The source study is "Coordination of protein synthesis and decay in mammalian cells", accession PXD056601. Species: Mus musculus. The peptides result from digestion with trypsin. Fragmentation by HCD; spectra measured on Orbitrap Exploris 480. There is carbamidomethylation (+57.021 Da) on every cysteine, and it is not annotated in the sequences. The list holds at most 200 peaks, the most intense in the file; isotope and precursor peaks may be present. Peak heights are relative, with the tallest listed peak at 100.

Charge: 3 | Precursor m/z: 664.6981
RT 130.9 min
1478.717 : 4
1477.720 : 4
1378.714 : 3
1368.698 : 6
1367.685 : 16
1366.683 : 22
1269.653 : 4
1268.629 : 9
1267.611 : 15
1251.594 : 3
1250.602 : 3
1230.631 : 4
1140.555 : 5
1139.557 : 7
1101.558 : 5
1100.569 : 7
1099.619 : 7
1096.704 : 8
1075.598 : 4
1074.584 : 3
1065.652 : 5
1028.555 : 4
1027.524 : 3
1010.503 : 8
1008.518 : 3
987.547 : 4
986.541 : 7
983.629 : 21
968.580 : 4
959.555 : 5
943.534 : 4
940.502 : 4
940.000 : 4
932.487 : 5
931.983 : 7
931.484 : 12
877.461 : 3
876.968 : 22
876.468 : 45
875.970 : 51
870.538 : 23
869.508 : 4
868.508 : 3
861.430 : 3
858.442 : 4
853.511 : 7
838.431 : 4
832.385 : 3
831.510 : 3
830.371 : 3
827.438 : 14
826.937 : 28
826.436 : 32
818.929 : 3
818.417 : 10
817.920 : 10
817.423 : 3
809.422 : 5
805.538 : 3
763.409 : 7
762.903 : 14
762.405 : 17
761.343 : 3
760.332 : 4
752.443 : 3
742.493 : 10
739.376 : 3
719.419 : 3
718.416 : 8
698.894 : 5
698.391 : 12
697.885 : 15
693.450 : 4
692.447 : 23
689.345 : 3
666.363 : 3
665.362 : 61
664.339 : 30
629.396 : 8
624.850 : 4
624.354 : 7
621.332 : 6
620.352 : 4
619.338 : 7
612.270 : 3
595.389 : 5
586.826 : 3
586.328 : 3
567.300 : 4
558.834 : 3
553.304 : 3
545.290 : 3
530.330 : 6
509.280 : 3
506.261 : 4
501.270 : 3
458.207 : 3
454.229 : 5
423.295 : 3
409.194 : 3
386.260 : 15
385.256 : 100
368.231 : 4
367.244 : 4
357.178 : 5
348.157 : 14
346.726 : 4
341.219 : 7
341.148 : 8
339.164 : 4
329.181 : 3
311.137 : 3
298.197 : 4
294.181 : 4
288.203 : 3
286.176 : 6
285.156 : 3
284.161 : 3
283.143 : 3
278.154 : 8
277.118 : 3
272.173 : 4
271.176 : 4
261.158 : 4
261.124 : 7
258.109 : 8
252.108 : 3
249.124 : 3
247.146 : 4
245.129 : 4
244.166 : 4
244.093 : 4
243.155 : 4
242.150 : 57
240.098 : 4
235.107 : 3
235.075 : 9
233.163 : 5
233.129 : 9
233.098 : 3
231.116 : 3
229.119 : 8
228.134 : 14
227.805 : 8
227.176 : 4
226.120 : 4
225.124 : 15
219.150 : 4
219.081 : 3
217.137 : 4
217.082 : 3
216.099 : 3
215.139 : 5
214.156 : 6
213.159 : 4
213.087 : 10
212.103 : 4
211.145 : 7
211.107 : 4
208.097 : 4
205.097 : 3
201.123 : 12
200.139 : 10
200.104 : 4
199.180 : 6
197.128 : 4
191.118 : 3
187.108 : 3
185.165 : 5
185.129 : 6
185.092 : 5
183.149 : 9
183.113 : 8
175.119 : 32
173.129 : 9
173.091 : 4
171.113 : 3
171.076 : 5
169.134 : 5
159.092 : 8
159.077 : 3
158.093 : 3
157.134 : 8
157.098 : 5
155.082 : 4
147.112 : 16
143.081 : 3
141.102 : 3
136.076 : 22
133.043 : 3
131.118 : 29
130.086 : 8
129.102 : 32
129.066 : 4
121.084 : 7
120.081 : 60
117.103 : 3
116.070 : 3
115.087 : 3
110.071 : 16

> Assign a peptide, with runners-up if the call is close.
{"LQVQEFMLSFLRDPLR": "very strong"}

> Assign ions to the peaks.
120.081 imm(F) | 121.084 imm(F) isotope | 158.093 y1-NH3 | 175.119 y1 | 214.156 a2 | 225.124 b2-NH3 | 242.150 b2 | 243.155 b2 isotope | 271.176 y2-NH3 | 288.203 y2 | 339.164 internal VQE-H2O | 341.219 b3 | 357.178 internal VQE | 367.244 y3-H2O | 368.231 y3-NH3 | 385.256 y3 | 386.260 y3 isotope | 558.834 y9++ | 624.354 y10++ | 697.885 y11++ | 698.391 y11++ isotope | 698.894 y11++ 2nd isotope | 752.443 y6-NH3 | 762.405 y12++ | 762.903 y12++ isotope | 763.409 y12++ 2nd isotope | 817.423 y13-H2O++ | 817.920 y13-NH3++ | 818.417 y13-NH3++ isotope | 826.436 y13++ | 826.937 y13++ isotope | 827.438 y13++ 2nd isotope | 875.970 y14++ | 876.468 y14++ isotope | 876.968 y14++ 2nd isotope | 931.484 y15-NH3++ | 931.983 y15-NH3++ isotope | 932.487 y15-NH3++ 2nd isotope | 940.000 y15++ | 940.502 y15++ isotope | 986.541 y8-NH3 | 987.547 y8-NH3 isotope | 1099.619 y9-NH3

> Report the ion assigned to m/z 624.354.
The peak at m/z 624.354 is y10++: the last 10 residues (MLSFLRDPLR), charge 2+.